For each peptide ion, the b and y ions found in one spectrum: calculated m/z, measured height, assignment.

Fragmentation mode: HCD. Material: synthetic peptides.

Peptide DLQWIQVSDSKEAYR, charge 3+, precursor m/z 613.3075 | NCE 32
175.119 12 y1
229.118 53 b2
333.682 3 y5++
338.182 6 y2
357.177 38 b3
377.198 24 y6++
409.219 18 y3
434.712 6 y7++
478.228 31 y8++
527.762 35 y9++
538.262 32 y4
543.256 12 b4
591.791 67 y10++
648.333 77 y11++
656.340 2 b5
666.357 9 y5
741.373 62 y12++
753.389 34 y6
805.402 16 y13++
868.416 26 y7
955.448 100 y8
1054.516 81 y9
1182.575 56 y10
1295.659 17 y11

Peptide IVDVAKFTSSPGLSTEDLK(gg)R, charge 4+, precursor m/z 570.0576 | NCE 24
175.119 6 y1
213.160 41 b2
265.674 2 y3++
328.187 10 b3
387.709 3 y5++
410.554 9 y10+++
417.257 8 y2
427.255 3 b4
438.233 14 y6++
439.565 2 y11+++
481.749 15 y7++
498.292 3 b5
530.341 9 y3
538.291 9 y8++
551.281 3 y14+++
573.314 1 b11++
593.979 1 y15+++
601.824 7 b12++
615.328 52 y10++
617.658 9 y16+++
626.387 2 b6
645.368 28 y4
650.681 7 y17+++
658.366 2 b13++
658.844 8 y11++
689.023 100 y18+++
701.882 2 b14++
702.360 6 y12++
722.046 30 y19+++
752.884 3 y13++
774.410 23 y5
826.418 5 y14++
874.503 3 b8
875.458 24 y6
890.465 5 y15++
925.984 3 y16++
961.535 2 b9
962.490 29 y7
1048.567 4 b10
1075.574 3 y8
1132.596 4 y9
1202.642 2 b12
1229.648 2 y10

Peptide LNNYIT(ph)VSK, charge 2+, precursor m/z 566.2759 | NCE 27
147.113 44 y1
228.134 100 b2
234.145 33 y2
333.213 15 y3
342.177 29 b3
505.241 22 b4
509.734 16 y8++
514.227 29 y4
627.311 44 y5
790.375 50 y6
904.418 99 y7
1018.461 48 y8

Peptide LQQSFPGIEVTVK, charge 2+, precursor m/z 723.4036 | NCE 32
147.113 4 y1
242.150 46 b2
246.181 3 y2
347.229 10 y3
370.208 9 b3
421.753 12 y8++
446.297 11 y4
457.241 3 b4
495.287 2 y9++
575.340 12 y5
604.309 2 b5
688.424 3 y6
745.445 7 y7
842.498 100 y8
989.567 20 y9
1076.599 27 y10
1204.657 25 y11

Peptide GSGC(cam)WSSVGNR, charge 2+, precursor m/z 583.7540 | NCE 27
145.061 5 b2
175.119 7 y1
289.162 4 y2
346.183 44 y3
362.113 17 b4
403.201 3 y7++
445.252 21 y4
483.217 19 y8++
511.727 9 y9++
532.284 42 y5
548.192 10 b5
555.243 3 y10++
619.316 100 y6
635.224 4 b6
722.256 1 b7
805.395 85 y7
821.325 4 b8
965.426 7 y8
1022.447 9 y9

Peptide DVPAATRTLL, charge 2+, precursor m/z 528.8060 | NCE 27
215.103 3 b2
421.758 100 y8++
603.382 3 y5
674.420 10 y6
745.457 8 y7
842.509 16 y8

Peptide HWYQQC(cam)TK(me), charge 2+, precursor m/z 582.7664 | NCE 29
161.128 3 y1
262.176 3 y2
324.146 47 b2
422.207 6 y3
487.209 4 b3
514.237 6 y7++
550.265 10 y4
615.267 3 b4
678.324 18 y5
743.326 1 b5
841.387 100 y6
1004.404 1 b7
1027.467 71 y7

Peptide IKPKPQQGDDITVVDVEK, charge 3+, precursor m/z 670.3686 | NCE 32
147.113 11 y1
242.186 25 b2
276.155 10 y2
375.224 17 y3
490.251 24 y4
554.293 7 b10++
589.319 29 y5
688.388 22 y6
771.886 100 y14++
789.435 39 y7
835.933 15 y15++
884.460 99 y16++
902.519 12 y8
948.507 7 y17++
1017.546 8 y9
1107.579 5 b10
1132.573 4 y10
1189.595 19 y11
1317.653 10 y12
1542.765 16 y14

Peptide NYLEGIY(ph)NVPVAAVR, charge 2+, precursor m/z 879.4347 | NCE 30
175.119 12 y1
274.187 6 y2
278.114 35 b2
345.224 8 y3
391.198 40 b3
416.262 11 y4
520.240 3 b4
577.262 6 b5
612.383 100 y6
684.340 3 y12++
711.451 13 y7
825.494 20 y8
1068.524 53 y9
1146.487 6 b9
1181.608 11 y10
1238.629 87 y11
1367.672 16 y12
1480.756 6 y13

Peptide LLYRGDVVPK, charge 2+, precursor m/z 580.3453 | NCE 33
147.113 20 y1
227.175 2 b2
244.166 100 y2
343.234 3 y3
442.302 2 y4
546.340 3 b4
718.388 48 b6
817.457 63 b7
916.525 95 b8
933.515 3 y8

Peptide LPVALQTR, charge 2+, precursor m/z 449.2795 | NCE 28
175.119 1 y1
211.144 13 b2
276.167 2 y2
310.213 3 b3
381.250 4 b4
392.737 100 y7++
404.225 6 y3
517.309 15 y4
588.346 64 y5
687.415 48 y6
784.468 20 y7